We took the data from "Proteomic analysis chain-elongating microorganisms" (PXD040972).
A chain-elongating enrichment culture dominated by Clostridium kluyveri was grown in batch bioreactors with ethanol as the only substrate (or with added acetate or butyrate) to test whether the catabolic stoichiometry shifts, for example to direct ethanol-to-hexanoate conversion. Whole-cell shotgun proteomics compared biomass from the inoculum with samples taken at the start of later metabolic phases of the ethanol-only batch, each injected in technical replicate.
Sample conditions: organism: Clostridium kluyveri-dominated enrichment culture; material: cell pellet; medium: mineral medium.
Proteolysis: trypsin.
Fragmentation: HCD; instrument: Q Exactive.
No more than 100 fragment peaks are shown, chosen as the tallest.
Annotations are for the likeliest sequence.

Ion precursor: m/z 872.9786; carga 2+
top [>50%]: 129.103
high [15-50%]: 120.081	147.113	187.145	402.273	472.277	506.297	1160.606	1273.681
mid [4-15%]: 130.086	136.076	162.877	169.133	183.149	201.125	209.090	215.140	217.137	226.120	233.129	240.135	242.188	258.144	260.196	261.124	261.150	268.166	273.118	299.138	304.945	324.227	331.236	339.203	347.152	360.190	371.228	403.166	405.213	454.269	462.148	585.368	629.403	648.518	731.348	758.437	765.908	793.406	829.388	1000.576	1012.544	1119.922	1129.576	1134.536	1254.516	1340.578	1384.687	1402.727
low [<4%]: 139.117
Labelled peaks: [(129.10, "y1-H2O"), (130.09, "y1-NH3"), (147.11, "y1"), (187.15, "a2"), (215.14, "b2"), (242.19, "y2-H2O"), (260.20, "y2"), (331.24, "y3"), (371.23, "internal-LKE"), (402.27, "y4"), (403.17, "internal-ELC(+57.02)"), (454.27, "b4-H2O"), (472.28, "b4"), (585.37, "b5"), (629.40, "y6"), (758.44, "y7"), (765.91, "y13 2+"), (1000.58, "y9"), (1160.61, "y10"), (1273.68, "y11"), (1384.69, "y12-H2O"), (1402.73, "y12")]
Best hit: TLKELC(+57.02)EIENIAAIK, secure, 99%
Chemical formula: C76H133N19O25S | Calculated mass: 1743.9441 Da | Error: -0.8 ppm | Explained intensity: 54% | Bond coverage: 11 of 14 | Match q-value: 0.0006 | Order taken from the database: T1-L2, E7-I8, N10-I11